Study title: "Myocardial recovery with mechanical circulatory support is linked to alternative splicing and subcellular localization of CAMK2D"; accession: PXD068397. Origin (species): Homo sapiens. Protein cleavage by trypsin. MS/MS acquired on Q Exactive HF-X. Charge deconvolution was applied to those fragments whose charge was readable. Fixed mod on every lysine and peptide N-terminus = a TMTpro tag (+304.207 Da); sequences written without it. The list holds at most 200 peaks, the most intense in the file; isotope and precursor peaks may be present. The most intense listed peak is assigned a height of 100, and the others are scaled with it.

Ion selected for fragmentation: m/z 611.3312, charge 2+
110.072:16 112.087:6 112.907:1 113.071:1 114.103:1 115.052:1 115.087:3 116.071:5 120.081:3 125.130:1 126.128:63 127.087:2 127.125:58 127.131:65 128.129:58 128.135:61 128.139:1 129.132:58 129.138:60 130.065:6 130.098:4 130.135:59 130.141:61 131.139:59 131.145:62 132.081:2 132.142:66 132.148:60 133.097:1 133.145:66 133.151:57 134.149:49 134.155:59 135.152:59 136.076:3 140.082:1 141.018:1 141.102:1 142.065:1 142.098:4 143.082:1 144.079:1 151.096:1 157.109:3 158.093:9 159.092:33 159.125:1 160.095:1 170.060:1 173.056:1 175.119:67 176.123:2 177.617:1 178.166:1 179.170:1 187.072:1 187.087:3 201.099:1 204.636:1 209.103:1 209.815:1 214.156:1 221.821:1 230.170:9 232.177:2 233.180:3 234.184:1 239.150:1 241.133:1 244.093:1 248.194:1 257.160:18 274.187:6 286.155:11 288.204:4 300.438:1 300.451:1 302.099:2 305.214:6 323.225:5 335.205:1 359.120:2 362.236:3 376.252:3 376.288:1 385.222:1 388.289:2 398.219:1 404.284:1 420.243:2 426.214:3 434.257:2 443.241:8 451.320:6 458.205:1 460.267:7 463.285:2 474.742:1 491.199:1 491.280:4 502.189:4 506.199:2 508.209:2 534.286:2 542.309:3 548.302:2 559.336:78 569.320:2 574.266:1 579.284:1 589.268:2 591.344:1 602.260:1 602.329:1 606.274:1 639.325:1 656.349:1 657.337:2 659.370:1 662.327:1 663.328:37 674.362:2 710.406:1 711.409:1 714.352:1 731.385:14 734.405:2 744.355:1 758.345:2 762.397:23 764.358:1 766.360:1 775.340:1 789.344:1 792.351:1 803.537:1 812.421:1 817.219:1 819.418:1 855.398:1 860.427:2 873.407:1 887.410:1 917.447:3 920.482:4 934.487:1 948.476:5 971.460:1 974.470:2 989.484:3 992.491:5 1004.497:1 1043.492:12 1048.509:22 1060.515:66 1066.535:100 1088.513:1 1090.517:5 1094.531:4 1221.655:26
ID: GEGDVWVR
Conf.: 0.99
Other contenders: none in contention
PTMs: only the fixed ones | Elemental formula: C48[13C]7H85N13[15N]2O16 | Calculated mass: 1220.6474 Da | Precursor mass error: +0.3 ppm | Share of listed intensity explained: 79% | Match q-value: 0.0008 | Source protein: Mothers against decapentaplegic homolog 4 (SMAD4, Q13485) | Species: Homo sapiens | Neutral mass: 1220.648 Da
Peak identities:
m/z 112.087: R-NH3 immonium
m/z 126.128: reporter
m/z 127.125: reporter
m/z 127.131: reporter
m/z 128.129: reporter
m/z 128.135: reporter
m/z 128.139: reporter
m/z 129.132: reporter
m/z 129.138: reporter
m/z 130.135: reporter
m/z 130.141: reporter
m/z 131.139: reporter
m/z 131.145: reporter
m/z 132.142: reporter
m/z 132.148: reporter
m/z 133.145: reporter
m/z 133.151: reporter
m/z 134.149: reporter
m/z 134.155: reporter
m/z 135.152: reporter
m/z 157.109: y1-H2O
m/z 158.093: y1-NH3
m/z 159.092: W immonium
m/z 160.095: W immonium isotope
m/z 173.056: internal GD
m/z 175.119: y1
m/z 176.123: y1 isotope
m/z 187.072: internal EG
m/z 257.160: y2-NH3
m/z 274.187: y2
m/z 286.155: internal VW
m/z 302.099: internal EGD
m/z 305.214: intact tag
m/z 362.236: b1
m/z 385.222: internal VWV
m/z 443.241: y3-NH3
m/z 458.205: internal GDVW
m/z 460.267: y3
m/z 463.285: a2
m/z 491.280: b2
m/z 542.309: y4-NH3
m/z 548.302: b3
m/z 559.336: y4
m/z 602.329: prec-H2O²⁺
m/z 656.349: y5-H2O
m/z 657.337: y5-NH3
m/z 663.328: b4
m/z 674.362: y5
m/z 714.352: y6-NH3
m/z 731.385: y6
m/z 734.405: a5
m/z 762.397: b5
m/z 860.427: y7
m/z 920.482: a6
m/z 948.476: b6
m/z 1221.655: prec